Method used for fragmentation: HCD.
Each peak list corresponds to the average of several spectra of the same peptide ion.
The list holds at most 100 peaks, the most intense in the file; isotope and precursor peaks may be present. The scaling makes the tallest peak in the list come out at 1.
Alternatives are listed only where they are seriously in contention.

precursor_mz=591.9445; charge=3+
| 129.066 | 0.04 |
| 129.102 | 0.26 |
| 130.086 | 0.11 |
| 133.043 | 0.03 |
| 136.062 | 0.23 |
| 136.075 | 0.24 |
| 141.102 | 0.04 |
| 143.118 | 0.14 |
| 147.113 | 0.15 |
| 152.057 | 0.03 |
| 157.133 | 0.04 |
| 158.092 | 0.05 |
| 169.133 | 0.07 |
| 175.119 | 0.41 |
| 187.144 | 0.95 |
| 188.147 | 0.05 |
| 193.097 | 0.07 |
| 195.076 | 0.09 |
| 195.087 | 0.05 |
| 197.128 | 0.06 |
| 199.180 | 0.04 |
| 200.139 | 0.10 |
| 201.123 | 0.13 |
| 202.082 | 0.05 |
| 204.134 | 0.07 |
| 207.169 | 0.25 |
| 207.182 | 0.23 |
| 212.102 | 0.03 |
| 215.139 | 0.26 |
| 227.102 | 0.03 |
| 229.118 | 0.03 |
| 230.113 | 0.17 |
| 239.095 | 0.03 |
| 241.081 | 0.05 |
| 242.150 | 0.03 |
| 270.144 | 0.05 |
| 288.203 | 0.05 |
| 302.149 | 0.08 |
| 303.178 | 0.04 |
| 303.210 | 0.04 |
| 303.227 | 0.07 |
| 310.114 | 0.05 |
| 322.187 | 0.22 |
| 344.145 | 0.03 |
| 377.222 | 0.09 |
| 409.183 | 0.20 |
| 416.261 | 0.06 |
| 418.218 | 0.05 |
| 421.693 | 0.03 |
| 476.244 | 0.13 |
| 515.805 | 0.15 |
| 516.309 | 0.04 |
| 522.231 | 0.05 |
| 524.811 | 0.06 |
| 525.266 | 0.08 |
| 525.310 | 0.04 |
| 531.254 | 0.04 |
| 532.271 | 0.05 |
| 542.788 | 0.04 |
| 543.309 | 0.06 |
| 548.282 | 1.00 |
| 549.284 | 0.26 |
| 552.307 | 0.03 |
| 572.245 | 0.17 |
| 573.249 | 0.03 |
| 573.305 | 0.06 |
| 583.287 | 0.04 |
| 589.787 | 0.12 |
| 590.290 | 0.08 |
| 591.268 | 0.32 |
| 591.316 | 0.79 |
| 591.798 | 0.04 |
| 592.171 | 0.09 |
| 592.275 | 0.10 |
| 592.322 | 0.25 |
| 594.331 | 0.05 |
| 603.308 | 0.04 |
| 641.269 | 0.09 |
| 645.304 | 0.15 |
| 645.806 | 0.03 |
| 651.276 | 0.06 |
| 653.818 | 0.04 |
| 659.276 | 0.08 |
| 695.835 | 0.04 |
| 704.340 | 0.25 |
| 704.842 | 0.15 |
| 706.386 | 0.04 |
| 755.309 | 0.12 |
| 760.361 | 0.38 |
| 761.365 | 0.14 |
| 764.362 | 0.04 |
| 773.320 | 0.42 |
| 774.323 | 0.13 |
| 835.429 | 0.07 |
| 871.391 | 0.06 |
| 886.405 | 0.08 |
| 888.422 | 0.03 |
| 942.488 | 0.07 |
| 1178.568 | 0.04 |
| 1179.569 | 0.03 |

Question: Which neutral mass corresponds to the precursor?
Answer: 1772.812 Da. Working: subtract the proton mass 1.00728 from the m/z, then multiply by 3.

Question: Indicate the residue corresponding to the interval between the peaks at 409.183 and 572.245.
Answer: The separation is 163.062, consistent with tyrosine (Y) at residue mass 163.063.

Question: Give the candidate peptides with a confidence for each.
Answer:
#1 HGDVYSNIQPDPEFR (secure)

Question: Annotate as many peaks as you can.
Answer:
mz,ion
548.282,y4
773.320,b7
175.119,y1
760.361,y6
549.284,y4+i
136.075,imm(Y)
322.187,y2
409.183,b4
572.245,b5
645.304,y5-H2O
761.365,y6+i
774.323,b7+i
755.309,b7-H2O
641.269,b6-H2O
886.405,b8
659.276,b6
871.391,y7-NH3
310.114,b3
195.087,b2
158.092,y1-NH3
531.254,y4-NH3
573.249,b5+i
888.422,y7

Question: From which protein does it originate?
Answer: Uncharacterized protein YahF (yahF, P77187), residues 364 to 378.

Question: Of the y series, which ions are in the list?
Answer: y1, y2, y4, y6 and y7.